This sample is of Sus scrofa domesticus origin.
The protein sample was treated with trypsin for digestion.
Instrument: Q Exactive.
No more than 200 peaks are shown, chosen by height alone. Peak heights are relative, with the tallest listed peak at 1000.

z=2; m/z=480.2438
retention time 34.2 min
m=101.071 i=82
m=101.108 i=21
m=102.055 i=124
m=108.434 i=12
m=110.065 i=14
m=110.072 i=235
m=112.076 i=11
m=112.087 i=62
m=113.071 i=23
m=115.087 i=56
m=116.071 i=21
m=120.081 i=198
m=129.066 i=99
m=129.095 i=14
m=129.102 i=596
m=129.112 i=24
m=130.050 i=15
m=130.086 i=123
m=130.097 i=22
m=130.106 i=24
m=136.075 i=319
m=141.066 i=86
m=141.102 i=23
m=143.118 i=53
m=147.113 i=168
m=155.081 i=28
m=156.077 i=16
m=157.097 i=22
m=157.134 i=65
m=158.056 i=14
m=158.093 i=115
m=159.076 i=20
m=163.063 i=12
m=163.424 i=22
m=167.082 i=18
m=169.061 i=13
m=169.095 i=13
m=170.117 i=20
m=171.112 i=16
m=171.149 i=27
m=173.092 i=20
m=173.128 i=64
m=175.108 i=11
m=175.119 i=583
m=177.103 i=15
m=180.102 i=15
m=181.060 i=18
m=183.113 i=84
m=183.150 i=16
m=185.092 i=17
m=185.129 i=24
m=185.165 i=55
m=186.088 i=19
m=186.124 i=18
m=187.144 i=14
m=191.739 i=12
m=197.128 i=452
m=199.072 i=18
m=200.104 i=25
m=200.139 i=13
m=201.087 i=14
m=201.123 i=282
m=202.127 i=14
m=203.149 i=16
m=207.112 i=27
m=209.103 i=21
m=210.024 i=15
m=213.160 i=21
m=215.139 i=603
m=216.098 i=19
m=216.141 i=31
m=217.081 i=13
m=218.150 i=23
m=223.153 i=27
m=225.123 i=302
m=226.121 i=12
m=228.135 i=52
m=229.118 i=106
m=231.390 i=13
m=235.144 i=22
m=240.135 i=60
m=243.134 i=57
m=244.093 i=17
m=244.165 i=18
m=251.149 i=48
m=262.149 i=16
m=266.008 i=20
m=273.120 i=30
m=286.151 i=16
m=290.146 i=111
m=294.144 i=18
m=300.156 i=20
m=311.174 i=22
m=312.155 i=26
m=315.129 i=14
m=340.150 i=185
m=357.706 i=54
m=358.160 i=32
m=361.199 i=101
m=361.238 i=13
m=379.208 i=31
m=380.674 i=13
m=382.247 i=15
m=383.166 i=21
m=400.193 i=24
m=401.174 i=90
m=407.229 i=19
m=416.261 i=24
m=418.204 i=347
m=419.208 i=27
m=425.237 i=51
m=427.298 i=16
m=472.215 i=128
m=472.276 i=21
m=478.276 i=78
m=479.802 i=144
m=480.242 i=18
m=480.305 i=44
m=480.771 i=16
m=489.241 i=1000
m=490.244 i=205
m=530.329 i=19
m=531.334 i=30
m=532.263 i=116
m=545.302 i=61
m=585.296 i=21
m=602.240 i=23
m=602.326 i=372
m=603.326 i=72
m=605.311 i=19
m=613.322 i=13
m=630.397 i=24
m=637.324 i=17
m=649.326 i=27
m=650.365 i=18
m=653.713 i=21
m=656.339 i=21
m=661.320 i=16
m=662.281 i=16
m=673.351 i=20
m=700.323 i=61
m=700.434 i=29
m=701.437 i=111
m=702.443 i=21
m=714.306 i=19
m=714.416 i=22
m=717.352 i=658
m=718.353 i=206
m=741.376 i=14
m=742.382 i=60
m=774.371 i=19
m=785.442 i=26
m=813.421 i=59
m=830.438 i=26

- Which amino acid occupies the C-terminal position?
  That is arginine (R).

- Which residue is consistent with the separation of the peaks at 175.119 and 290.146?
  That is a gap of 115.027, so it matches aspartate (D) (residue mass 115.027).

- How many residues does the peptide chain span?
  The peptide has 8 residues.

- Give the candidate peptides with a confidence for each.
  ELDLAQDR (0.99)

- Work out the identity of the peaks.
  101.071 imm Q; 102.055 a(1); 112.087 imm R-NH3; 129.112 imm R; 157.134 int LA-CO; 158.093 y(1)-NH3; 175.119 y(1); 185.129 int LA; 200.104 int AQ; 201.123 int LD-CO; 202.127 int LD-CO iso1; 215.139 a(2); 216.098 int QD-CO; 216.141 a(2) iso1; 225.123 b(2)-H2O; 229.118 int LD; 243.134 b(2); 244.093 int QD; 273.120 y(2)-NH3; 290.146 y(2); 300.156 int DLA; 315.129 int AQD; 340.150 b(3)-H2O; 358.160 b(3); 400.193 y(3)-H2O; 401.174 y(3)-NH3; 418.204 y(3); 419.208 y(3) iso1; 472.215 y(4)-NH3; 480.242 precursor++; 489.241 y(4); 490.244 y(4) iso1; 585.296 y(5)-NH3; 602.326 y(5); 603.326 y(5) iso1; 700.323 y(6)-NH3; 717.352 y(6); 718.353 y(6) iso1; 830.438 y(7)